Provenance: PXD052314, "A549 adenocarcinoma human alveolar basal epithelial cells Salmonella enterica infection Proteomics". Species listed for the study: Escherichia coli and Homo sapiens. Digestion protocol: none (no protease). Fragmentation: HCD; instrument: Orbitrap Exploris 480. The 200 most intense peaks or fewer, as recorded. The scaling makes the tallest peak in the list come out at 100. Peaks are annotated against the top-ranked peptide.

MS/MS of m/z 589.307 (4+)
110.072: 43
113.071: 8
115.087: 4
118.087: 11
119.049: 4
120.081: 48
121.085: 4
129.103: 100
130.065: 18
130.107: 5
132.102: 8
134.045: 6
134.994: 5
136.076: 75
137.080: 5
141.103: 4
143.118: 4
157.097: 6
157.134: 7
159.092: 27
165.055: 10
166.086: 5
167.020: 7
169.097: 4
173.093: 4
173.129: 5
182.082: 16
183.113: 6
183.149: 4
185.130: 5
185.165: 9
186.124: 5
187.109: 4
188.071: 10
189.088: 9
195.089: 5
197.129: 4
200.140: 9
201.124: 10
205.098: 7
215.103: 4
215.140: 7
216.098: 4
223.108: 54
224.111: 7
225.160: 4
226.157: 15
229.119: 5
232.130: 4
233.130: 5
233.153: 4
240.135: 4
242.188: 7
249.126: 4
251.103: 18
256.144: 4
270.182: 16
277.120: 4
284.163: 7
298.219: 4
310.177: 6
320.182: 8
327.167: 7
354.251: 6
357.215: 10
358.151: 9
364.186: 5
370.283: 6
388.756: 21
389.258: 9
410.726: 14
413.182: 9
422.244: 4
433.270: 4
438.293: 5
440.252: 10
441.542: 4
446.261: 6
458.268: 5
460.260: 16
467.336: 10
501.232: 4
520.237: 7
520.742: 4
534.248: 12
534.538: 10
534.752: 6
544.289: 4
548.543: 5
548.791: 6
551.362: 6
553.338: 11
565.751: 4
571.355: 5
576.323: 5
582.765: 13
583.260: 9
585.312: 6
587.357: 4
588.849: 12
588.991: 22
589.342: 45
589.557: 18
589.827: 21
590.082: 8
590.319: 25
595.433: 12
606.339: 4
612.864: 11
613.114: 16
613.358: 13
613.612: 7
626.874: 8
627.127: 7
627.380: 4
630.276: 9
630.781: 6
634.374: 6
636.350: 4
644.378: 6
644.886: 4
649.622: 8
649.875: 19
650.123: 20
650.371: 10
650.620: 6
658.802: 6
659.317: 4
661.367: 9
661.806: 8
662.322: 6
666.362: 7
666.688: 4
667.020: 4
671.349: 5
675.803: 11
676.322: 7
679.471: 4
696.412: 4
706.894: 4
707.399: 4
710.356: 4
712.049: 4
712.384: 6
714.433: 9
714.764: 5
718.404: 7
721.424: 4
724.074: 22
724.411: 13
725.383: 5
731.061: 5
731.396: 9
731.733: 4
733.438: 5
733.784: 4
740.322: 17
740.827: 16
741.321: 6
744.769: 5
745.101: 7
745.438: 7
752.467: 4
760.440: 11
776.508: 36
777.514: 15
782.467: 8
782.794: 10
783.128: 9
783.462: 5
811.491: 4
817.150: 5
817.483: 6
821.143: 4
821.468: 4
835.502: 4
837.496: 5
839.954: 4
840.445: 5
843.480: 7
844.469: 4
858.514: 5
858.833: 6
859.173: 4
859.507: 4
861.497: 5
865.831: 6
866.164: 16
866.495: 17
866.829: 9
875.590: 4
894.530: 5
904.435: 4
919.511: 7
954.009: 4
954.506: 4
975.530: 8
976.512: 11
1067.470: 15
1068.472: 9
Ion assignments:
m/z 182.082: y1 +Y
m/z 310.177: y2 +K
m/z 551.362: y4 +KL
m/z 776.508: y6 +PK
m/z 388.756: y6^2
m/z 438.293: y7^2 +V
m/z 644.378: y10^2 +PWE
m/z 666.362: y16^3
m/z 712.049: y17^3 +H
m/z 731.061: y18^3 +G
m/z 548.543: y18^4
m/z 358.151: b3 +YGH
m/z 1067.470: b9
m/z 582.765: b10^2 +P
m/z 675.803: b11^2 +W
m/z 740.322: b12^2 +E
m/z 354.251: internal PKK
m/z 370.283: internal KKL
m/z 413.182: internal PWE
m/z 467.336: internal PKKL
m/z 595.433: internal PKKLK
m/z 110.072: immonium H
m/z 120.081: immonium F
m/z 136.076: immonium Y
m/z 159.092: immonium W
m/z 121.085: immonium F+i
m/z 137.080: immonium Y+i
m/z 389.258: y6^2+i
m/z 548.791: y18^4+i
m/z 712.384: y17^3+i
m/z 731.396: y18^3+i
m/z 731.733: y18^3+2i
m/z 740.827: b12^2+i
m/z 777.514: y6+i
m/z 1068.472: b9+i
Hits:
* YGHFGRDSFPWEVPKKLKY, probability 0.99
Matched intensity: 27%; Backbone bonds with an ion: 11 of 18; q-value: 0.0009; From protein: S-adenosylmethionine synthase isoform type-2 (MAT2A, P31153); Residues: 377-395; Observed mass: 2353.199 Da; Order taken from the database: F4-F9, P14-K15, K16-L17